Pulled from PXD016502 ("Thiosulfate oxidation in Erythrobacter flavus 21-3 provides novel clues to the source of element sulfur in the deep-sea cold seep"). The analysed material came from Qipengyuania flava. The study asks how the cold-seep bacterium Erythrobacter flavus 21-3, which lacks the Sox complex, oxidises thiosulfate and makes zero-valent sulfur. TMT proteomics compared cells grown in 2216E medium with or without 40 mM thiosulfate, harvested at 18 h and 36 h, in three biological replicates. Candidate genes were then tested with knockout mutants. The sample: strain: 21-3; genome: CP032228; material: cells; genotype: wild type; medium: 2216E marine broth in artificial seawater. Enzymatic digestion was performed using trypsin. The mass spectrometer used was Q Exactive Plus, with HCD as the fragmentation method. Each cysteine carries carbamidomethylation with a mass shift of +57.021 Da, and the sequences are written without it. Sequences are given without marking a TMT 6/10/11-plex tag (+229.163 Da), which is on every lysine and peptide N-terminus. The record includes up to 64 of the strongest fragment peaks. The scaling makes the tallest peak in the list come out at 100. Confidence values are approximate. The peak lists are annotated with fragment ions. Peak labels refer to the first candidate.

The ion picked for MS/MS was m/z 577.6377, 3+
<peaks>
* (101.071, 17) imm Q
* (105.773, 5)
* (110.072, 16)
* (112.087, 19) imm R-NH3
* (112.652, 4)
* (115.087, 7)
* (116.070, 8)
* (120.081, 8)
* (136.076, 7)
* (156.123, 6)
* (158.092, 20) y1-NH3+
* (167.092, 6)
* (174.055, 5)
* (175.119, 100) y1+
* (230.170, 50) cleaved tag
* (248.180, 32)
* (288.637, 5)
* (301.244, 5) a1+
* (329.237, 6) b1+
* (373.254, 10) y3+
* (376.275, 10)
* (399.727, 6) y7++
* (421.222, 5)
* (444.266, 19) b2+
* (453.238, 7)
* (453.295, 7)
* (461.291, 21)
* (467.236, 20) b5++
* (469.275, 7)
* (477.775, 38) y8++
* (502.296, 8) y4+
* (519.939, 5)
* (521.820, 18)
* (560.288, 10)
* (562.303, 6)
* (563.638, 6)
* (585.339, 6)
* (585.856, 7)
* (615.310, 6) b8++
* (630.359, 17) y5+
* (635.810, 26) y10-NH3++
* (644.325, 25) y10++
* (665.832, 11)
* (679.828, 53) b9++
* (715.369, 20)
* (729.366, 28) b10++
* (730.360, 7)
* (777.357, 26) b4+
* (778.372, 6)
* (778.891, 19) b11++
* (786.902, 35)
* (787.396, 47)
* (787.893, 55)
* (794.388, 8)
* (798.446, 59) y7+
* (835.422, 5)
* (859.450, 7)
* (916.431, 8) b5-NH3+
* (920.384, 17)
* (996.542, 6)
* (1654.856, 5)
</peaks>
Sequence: VDW(+31.99)DRPAQEVVR
Match confidence: fairly confident
Bond coverage: 9 of 11 | Observed mass: 1729.891 Da